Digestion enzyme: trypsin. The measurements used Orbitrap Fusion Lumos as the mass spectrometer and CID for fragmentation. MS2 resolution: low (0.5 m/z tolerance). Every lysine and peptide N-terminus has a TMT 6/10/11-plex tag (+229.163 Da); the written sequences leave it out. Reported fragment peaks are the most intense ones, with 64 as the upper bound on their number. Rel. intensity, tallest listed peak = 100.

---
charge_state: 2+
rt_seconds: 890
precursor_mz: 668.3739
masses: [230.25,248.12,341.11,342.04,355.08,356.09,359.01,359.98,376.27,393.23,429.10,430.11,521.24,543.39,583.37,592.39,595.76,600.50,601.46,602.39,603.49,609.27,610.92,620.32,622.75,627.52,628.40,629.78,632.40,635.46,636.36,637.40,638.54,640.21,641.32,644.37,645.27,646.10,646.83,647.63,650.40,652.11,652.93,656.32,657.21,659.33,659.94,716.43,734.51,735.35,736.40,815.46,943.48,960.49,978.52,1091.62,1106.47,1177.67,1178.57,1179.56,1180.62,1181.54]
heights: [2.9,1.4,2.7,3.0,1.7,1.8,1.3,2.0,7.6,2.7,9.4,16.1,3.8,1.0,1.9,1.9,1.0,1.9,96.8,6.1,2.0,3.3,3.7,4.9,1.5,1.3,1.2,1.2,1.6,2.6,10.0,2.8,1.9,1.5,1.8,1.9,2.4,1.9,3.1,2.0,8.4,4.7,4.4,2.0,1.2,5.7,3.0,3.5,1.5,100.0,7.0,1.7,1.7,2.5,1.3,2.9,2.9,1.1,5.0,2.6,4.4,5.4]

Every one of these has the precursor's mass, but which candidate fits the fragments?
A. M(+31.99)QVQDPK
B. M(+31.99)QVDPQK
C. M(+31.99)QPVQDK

B fits best.

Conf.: 90%
Peak assignments: 735.35 [b4], 601.46 [y3], 376.27 [y1], 736.40 [b4 13C], 659.33 [parent-H2O++], 620.32 [b3], 521.24 [b2], 716.43 [y4], 393.23 [b1], 960.49 [b6]